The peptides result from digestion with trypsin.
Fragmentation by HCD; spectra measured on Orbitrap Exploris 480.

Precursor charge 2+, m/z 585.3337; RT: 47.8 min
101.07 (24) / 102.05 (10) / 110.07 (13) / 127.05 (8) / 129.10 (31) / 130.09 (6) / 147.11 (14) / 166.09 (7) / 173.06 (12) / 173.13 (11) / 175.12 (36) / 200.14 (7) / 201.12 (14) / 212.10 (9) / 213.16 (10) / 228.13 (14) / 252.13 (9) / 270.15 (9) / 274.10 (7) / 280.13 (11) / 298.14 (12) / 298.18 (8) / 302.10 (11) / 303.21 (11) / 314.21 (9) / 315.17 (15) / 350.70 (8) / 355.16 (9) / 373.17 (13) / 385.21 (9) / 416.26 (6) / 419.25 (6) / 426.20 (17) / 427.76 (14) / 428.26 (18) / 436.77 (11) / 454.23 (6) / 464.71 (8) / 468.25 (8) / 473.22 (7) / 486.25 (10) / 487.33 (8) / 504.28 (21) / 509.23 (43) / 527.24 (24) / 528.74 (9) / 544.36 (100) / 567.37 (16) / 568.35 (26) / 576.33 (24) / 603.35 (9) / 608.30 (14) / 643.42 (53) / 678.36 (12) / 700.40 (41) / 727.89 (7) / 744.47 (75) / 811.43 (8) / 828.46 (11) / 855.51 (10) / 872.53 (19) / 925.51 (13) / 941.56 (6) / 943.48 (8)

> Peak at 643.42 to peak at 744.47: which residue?
The step is 101.05; threonine (T) has residue mass 101.05 and matches it.

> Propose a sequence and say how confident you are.
[-17.0265]-QSVQTVGAIRK
Confidence: confident

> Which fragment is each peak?
mz,ion
101.07,immonium Q
129.10,y1-H2O
130.09,y1-NH3
147.11,y1
173.13,TV-CO internal
200.14,VQ-CO internal
201.12,TV internal
228.13,VQ internal
270.15,a3
280.13,b3-H2O
298.14,b3
303.21,y2
315.17,SVQ internal
426.20,b4
427.76,y8-H2O++
428.26,y8-NH3++
436.77,y8++
487.33,y4
509.23,b5-H2O
527.24,b5
544.36,y5
576.33,precursor-H2O++
608.30,b6-H2O
643.42,y6
744.47,y7
855.51,y8-NH3
872.53,y8
Further peaks fit a co-eluting peptide: GDEVKFHDQPVSIER/3 at m/z 585.96, with b2 173.06, y1 175.12, b3 302.10, y4 504.28, y5 603.35, y6 700.40, y7 828.46, y8 943.48